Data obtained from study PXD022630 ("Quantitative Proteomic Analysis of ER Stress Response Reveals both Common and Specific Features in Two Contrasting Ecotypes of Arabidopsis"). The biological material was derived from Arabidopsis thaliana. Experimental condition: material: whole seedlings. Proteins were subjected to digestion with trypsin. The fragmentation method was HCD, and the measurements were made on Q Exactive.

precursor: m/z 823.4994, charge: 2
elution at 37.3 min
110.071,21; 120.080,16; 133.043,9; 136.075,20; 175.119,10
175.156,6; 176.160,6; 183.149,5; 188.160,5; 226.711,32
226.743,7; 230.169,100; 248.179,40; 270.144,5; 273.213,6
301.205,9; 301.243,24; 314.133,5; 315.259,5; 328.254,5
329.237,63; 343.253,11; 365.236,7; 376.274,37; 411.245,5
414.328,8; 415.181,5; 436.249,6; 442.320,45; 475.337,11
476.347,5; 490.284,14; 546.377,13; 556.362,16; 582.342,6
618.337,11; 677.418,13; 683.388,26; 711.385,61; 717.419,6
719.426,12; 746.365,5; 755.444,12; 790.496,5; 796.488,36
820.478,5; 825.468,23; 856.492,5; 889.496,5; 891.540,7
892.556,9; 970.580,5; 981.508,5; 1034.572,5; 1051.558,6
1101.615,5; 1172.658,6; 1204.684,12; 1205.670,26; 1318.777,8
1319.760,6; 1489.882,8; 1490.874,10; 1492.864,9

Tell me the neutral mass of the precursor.
Computed: 1644.984 Da. Method: (m/z − 1.00728) × 2.

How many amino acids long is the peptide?
The peptide has 11 residues.

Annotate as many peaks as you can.
ion	m/z
y1	376.274
y2	475.337
y3	546.377
y4	677.418
y5	790.496
y6	891.540
y9	1204.684
b1	329.237
b2	442.320
b5	755.444
b6	856.492
a1	301.243
a2	414.328
internal-PTD	314.133
internal-PTDT	415.181
tag ion	230.169
y2 isotope	476.347

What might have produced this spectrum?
{"[TMT6plex]-VLPTDTIMAVK[TMT6plex]": "99%"}